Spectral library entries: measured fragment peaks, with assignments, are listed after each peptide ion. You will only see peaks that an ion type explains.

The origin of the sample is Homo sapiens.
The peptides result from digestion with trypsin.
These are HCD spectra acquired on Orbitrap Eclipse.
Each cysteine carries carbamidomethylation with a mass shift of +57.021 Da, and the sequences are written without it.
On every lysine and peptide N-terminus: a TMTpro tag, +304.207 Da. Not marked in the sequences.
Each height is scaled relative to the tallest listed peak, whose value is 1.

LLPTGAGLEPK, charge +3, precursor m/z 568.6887
1027.64|0.04 [b8]
914.56|0.55 [b7]
857.54|0.10 [b6]
786.50|0.19 [b5]
729.48|0.09 [b4]
677.41|0.07 [y3]
659.40|0.12 [y3-H2O]
548.37|1.00 [y2]
531.38|0.76 [b2]
451.32|0.46 [y1]
418.30|0.30 [b1]
390.30|0.04 [a1]
384.19|0.06 [internal-PTGAG]
305.21|0.10 [tag ion]
274.69|0.35 [y2++]
171.11|0.04 [internal-GL]
143.12|0.08 [internal-GL-CO]
Probability correct: 99%

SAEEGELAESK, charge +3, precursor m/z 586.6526
1020.51|0.07 [b7]
907.43|1.00 [b6]
889.42|0.05 [b6-H2O]
879.44|0.15 [a6]
851.51|0.03 [y5]
778.39|0.36 [b5]
760.38|0.04 [b5-H2O]
738.43|0.19 [y4]
721.37|0.28 [b4]
720.42|0.03 [y4-H2O]
693.37|0.04 [a4]
667.39|0.30 [y3]
649.38|0.08 [y3-H2O]
592.33|0.35 [b3]
564.33|0.03 [a3]
538.35|0.54 [y2]
463.28|0.16 [b2]
451.32|0.31 [y1]
445.27|0.03 [b2-H2O]
392.25|0.09 [b1]
305.21|0.08 [tag ion]
269.68|0.04 [y2++]
201.09|0.08 [internal-AE]
187.07|0.15 [internal-EG]
185.13|0.04 [internal-LA]
173.09|0.04 [internal-AE-CO]
157.13|0.05 [internal-LA-CO]
Probability correct: 99%

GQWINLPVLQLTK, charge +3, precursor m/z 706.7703
1102.72|0.11 [y7]
1016.58|0.63 [b6]
906.59|0.14 [y5]
903.50|0.95 [b5]
793.51|0.21 [y4]
789.46|0.21 [b4]
776.48|0.15 [y4-NH3]
676.37|0.94 [b3]
665.45|0.45 [y3]
648.38|0.16 [a3]
552.37|0.95 [y2]
490.29|0.53 [b2]
451.32|1.00 [y1]
438.27|0.14 [internal-INLP]
362.24|0.11 [b1]
310.21|0.15 [internal-LPV]
305.21|0.27 [tag ion]
242.15|0.18 [internal-LQ]
228.13|0.13 [internal-IN]
197.13|0.53 [internal-PV]
169.13|0.48 [internal-PV-CO]
159.09|0.29 [immonium W]
Probability correct: 99%